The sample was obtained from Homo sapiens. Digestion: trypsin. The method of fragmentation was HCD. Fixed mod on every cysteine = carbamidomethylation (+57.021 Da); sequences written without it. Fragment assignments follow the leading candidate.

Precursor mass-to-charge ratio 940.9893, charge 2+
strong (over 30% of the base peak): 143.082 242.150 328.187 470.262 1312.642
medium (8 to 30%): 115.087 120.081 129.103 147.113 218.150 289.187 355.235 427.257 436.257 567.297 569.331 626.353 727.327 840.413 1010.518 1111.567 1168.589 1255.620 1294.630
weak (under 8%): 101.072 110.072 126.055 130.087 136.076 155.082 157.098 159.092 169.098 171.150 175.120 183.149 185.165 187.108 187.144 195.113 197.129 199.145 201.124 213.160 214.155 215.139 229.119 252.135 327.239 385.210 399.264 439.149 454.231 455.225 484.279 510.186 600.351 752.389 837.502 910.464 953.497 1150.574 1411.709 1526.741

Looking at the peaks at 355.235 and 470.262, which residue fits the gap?
Difference 115.027, in line with aspartate (D) (residue mass 115.027).

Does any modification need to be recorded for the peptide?
Yes, it has carbamylation on the N-terminus.

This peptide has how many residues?
18 residues.

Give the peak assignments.
  115.09 a1
  120.08 imm(F)
  129.10 y1-H2O
  130.09 y1-NH3
  143.08 b1
  147.11 y1
  157.10 int(VG)
  185.17 int(VL-CO)
  201.12 y2-NH3
  213.16 int(VL)
  214.16 a2
  218.15 y2
  229.12 int(LD)
  242.15 b2
  289.19 y3
  327.24 a3
  328.19 int(VLD)
  355.24 b3
  385.21 int(LDVG)
  427.26 int(VLDV)
  436.26 y4
  439.15 int(CMF)
  470.26 b4
  510.19 int(CMFA)
  567.30 y5
  569.33 b5
  626.35 b6
  727.33 y6
  752.39 b8-H2O
  840.41 y7
  910.46 b10-H2O
  953.50 y8
  1010.52 y9
  1111.57 y10
  1150.57 y11-H2O
  1168.59 y11
  1255.62 y12
  1294.63 y13-H2O
  1312.64 y13
  1411.71 y14
  1526.74 y15

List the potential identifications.
[Carbamyl]-VVLDVGSGTGILCMFAAK
Probability correct: 99%